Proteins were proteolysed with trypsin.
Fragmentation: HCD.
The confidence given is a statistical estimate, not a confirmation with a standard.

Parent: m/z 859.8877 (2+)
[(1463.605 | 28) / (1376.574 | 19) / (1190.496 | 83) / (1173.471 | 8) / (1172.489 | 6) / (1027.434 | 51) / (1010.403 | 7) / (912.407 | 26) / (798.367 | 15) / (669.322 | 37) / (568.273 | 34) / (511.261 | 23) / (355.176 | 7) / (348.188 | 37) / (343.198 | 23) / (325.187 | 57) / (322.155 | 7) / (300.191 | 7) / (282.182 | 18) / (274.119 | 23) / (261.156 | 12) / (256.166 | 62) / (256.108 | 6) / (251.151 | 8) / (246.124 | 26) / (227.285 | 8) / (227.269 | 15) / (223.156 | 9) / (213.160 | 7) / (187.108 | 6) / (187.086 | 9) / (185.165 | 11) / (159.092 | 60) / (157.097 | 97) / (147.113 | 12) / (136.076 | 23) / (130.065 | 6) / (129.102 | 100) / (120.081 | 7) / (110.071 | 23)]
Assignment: [Carbamyl]-LVSWYDNETGYSNK
Probability: 0.90
Mods: carbamylation on the N-terminus; Error: +1.4 ppm; Intensity explained: 84%; Neutral mass: 1717.761 Da; Order taken from the database: G10-Y11
Fragment ions:
- a_1, 129.102
- immonium Y, 136.076
- y_1, 147.113
- b_1, 157.097
- immonium W, 159.092
- internal VS, 187.108
- internal SW-CO, 246.124
- internal SW-H2O, 256.108
- b_2, 256.166
- y_2, 261.156
- internal SW, 274.119
- b_3-H2O, 325.187
- b_3, 343.198
- y_3, 348.188
- y_5, 568.273
- y_6, 669.322
- y_7, 798.367
- y_8, 912.407
- y_9-NH3, 1010.403
- y_9, 1027.434
- y_10-H2O, 1172.489
- y_10-NH3, 1173.471
- y_10, 1190.496
- y_11, 1376.574
- y_12, 1463.605